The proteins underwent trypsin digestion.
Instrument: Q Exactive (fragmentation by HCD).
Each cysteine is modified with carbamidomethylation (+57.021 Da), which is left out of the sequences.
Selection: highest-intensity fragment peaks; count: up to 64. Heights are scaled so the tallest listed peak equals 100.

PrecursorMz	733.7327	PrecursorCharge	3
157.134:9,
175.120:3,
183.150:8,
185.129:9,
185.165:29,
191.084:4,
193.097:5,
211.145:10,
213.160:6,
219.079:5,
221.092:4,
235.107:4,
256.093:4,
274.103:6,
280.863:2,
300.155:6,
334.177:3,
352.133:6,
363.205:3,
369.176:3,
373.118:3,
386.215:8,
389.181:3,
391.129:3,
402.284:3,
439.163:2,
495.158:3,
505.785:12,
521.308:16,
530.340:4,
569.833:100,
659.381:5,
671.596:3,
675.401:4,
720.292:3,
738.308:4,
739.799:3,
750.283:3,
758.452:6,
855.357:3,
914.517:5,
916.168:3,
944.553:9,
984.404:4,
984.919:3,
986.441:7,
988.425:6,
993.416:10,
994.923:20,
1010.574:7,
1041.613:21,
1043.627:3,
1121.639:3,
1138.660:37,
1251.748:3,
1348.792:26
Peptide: IADSMGYIPLPPSVVEQVRK
Estimated confidence: confident
PTMs: none
Molecular formula: C99H163N25O29S
Error: -0.3 ppm
Matched intensity: 67%
Backbone bonds with an ion: 12 of 19
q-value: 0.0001
Neutral mass: 2198.176 Da
Residues whose order the peaks leave open: I1-A2, S4-Y7, S13-V14, V18-K20
Fragment assignments:
402.284 → y3+
530.340 → y4+
659.381 → y5+
758.452 → y6+
944.553 → y8+
1041.613 → y9+
521.308 → y9++
1138.660 → y10+
569.833 → y10++
1251.748 → y11+
1348.792 → y12+
185.129 → b2+
300.155 → b3+
738.308 → b7+
1121.639 → y10-NH3+
369.176 → b4-H2O+
720.292 → b7-H2O+
157.134 → a2+
183.150 → IP-CO internal
191.084 → SM-CO internal
193.097 → GY-CO internal
211.145 → IP internal
219.079 → SM internal
221.092 → GY internal
256.093 → ADS-H2O internal
274.103 → ADS internal
334.177 → GYI internal
352.133 → MGY internal
391.129 → DSMG internal
439.163 → SMGY internal